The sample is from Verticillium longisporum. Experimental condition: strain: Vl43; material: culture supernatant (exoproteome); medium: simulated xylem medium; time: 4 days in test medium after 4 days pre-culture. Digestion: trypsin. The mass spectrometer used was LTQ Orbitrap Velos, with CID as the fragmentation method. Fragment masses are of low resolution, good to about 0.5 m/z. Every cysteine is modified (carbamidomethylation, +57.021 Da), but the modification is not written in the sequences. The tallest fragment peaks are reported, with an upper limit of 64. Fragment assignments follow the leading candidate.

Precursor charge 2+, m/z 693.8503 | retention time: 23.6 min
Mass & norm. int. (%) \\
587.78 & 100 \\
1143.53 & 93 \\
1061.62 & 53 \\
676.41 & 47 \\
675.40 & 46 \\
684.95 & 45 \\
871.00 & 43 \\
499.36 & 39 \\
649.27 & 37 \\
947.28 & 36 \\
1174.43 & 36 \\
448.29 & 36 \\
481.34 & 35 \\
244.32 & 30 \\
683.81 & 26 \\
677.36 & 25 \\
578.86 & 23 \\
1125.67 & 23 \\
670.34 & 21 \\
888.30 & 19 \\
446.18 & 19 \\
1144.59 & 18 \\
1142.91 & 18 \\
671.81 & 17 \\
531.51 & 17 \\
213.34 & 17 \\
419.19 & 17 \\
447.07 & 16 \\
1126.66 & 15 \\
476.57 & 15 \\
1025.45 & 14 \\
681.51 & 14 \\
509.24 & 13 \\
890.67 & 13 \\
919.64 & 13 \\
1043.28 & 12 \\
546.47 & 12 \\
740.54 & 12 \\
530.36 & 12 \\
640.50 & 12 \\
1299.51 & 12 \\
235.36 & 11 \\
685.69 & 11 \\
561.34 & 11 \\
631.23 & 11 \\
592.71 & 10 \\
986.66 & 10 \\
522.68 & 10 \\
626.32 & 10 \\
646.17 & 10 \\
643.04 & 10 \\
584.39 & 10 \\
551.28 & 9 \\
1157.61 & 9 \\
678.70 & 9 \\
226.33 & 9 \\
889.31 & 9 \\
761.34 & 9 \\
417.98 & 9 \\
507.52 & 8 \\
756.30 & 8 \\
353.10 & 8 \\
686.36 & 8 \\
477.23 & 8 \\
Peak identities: 244.32 = y2 +PK, 499.36 = y5 +PGT, 646.17 = y6 +M(ox), 761.34 = y7 +N(deam), 947.28 = y9 +GE, 1061.62 = y10 +N, 531.51 = y10^2, 1174.43 = y11 +I, 587.78 = y11^2, 213.34 = b2 +VI, 626.32 = b6, 888.30 = b8 +N(deam)M(ox), 1143.53 = b11 +PGT, 1025.45 = b10-NH3, 1125.67 = b11-H2O, 684.95 = prec-H2O^2, 889.31 = b8 isotope, 1126.66 = b11-H2O isotope, 1144.59 = b11 isotope
Matches:
* VIINGEN(deam)M(ox)PGTPK, 99%
Modifications: deamidation on N7 and oxidation on M8
Elemental formula: C59H99N15O21S
Calculated mass: 1385.6861 Da
Error: -0.0 ppm
Bond coverage: 7 of 12
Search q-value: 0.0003
Measured neutral mass: 1385.686 Da
Order not fixed by the main ion series: V1-I2, G5-E6, P9-T11, P12-K13